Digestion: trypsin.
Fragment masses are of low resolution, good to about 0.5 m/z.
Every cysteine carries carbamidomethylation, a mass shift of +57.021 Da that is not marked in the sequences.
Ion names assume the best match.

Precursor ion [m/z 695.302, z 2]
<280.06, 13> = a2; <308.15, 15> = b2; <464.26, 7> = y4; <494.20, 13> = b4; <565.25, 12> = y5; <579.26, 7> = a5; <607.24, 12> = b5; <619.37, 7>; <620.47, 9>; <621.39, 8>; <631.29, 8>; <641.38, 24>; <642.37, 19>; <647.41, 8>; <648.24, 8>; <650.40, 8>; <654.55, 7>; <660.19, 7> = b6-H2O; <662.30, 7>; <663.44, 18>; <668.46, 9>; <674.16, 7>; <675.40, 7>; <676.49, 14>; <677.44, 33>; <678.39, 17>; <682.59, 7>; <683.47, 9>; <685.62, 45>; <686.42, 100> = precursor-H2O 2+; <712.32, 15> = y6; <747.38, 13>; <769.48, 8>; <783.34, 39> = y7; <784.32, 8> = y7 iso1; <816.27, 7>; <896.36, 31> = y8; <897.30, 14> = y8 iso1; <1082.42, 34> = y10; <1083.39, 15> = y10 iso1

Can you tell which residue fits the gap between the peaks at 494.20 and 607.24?
The separation is 113.04, consistent with leucine or isoleucine (L/I) at residue mass 113.08.

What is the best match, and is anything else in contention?
CFGELAM[Oxidation]TTESK (confidence 0.99)

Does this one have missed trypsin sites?
No, none.